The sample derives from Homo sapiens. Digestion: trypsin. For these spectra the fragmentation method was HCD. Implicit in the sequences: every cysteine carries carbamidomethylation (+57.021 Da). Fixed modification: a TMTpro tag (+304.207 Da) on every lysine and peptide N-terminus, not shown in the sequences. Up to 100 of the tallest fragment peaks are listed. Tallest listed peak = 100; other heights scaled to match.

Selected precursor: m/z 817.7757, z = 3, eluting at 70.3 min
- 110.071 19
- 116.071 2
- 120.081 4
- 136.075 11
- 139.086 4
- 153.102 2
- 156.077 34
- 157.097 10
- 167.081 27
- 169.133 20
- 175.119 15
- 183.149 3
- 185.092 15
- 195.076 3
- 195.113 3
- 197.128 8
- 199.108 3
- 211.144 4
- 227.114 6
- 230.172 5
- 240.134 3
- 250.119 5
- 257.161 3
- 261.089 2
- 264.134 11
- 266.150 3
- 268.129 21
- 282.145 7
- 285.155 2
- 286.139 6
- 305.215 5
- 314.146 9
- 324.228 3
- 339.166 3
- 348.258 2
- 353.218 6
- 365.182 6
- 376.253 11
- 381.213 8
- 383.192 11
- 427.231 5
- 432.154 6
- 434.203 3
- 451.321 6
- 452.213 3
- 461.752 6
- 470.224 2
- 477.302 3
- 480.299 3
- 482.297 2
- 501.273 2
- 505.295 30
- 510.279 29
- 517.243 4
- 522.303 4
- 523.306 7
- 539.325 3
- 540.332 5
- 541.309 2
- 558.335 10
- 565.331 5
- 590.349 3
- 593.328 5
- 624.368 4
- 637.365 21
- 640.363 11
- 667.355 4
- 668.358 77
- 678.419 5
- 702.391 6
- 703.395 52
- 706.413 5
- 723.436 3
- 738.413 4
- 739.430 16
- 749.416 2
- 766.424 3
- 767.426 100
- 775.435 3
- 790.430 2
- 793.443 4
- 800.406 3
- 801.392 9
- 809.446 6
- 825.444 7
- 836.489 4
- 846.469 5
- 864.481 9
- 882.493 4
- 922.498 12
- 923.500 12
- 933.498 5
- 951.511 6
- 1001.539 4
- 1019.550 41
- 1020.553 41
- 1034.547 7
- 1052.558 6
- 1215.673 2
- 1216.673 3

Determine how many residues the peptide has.
It contains 21 residues.

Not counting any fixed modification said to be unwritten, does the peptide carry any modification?
No.

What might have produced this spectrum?
AEYVPSTPSPVPPSTPLLSAH
Confidence: confident
Close rivals: none in contention

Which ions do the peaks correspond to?
156.077 = y1, 227.114 = y2, 314.146 = y3, 427.231 = y4, 637.365 = y6, 738.413 = y7, 825.444 = y8, 922.498 = y9, 461.752 = y9²⁺, 1019.550 = y10, 510.279 = y10²⁺, 1215.673 = y12, 376.253 = b1, 505.295 = b2, 668.358 = b3, 767.426 = b4, 864.481 = b5, 951.511 = b6, 1052.558 = b7, 522.303 = y5-H2O, 1001.539 = y10-H2O, 501.273 = y10-H2O²⁺, 749.416 = b4-H2O, 846.469 = b5-H2O, 933.498 = b6-H2O, 1034.547 = b7-H2O, 348.258 = a1, 477.302 = a2, 640.363 = a3, 739.430 = a4, 836.489 = a5, 157.097 = PS-CO internal, 167.081 = PS-H2O internal, 169.133 = VP-CO internal, 183.149 = PL-CO internal, 185.092 = PS internal, 195.113 = PP internal, 197.128 = VP internal, 199.108 = TP internal, 211.144 = PL internal, 264.134 = PSP-H2O internal, 268.129 = PST-H2O internal, 282.145 = PSP internal, 286.139 = PST internal, 324.228 = PLL internal, 381.213 = PSPV internal, 383.192 = PSTP internal, 470.224 = PSTPS internal, 482.297 = PLLSA internal, 593.328 = PPSTPL internal, 110.071 = immonium H, 136.075 = immonium Y, 305.215 = tag ion, 923.500 = y9 13C, 1020.553 = y10 13C, 1216.673 = y12 13C

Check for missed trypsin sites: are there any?
There are none.

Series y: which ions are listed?
y1, y2, y3, y4, y6, y7, y8, y9, y10 and y12.